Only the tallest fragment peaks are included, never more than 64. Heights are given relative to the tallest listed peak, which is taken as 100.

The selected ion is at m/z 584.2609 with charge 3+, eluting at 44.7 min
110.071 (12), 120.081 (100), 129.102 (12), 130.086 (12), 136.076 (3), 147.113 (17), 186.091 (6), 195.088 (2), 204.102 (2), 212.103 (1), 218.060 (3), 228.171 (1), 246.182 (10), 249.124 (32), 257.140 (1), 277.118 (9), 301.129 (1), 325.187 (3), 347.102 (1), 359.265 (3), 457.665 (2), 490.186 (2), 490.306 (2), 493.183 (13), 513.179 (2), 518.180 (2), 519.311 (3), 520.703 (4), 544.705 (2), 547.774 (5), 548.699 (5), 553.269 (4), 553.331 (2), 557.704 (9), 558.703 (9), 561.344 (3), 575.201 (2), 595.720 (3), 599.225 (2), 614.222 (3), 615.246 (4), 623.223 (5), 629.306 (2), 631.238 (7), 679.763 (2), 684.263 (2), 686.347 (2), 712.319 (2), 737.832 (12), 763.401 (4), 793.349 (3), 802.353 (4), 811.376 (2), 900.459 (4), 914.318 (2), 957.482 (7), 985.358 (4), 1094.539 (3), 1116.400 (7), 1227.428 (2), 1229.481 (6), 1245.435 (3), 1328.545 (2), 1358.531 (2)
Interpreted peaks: immonium H = 110.071, immonium F = 120.081, y1-H2O = 129.102, y1-NH3 = 130.086, immonium Y = 136.076, y1 = 147.113, int HG = 195.088, int GC[Carbamidomethyl] = 218.060, y2-H2O = 228.171, y2 = 246.182, a2 = 249.124, b2 = 277.118, int YH = 301.129, int EGC[Carbamidomethyl] = 347.102, y3 = 359.265, y4 = 490.306, int GC[Carbamidomethyl]YH = 518.180, y10 2+ = 547.774, y5 = 561.344, b10 2+ = 595.720, y11 2+ = 629.306, b11 2+ = 631.238, y13 2+ = 737.832, y7 = 763.401, y14-H2O 2+ = 793.349, y14 2+ = 802.353, y8 = 900.459, y9 = 957.482, y10 = 1094.539
Assignment: FEGC[Carbamidomethyl]YHGHSDAMLVK, probability 99%
Modifications: carbamidomethylation on C4
Elemental formula: C76H111N21O23S2
Error: +0.3 ppm
Bonds covered: 12 of 14
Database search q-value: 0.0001
Source protein: Glutamate-1-semialdehyde 2,1-aminomutase (hemL, A0A857DP79)
Location: 137-151
Taxon: Dehalobacter restrictus
Precursor neutral mass: 1749.761 Da

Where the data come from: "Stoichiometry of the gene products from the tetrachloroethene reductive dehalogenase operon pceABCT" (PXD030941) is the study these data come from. Organism: Dehalobacter restrictus. Peptides were generated by digestion with trypsin. Mass spectrometer: Orbitrap Exploris 480. Fragmentation method: HCD.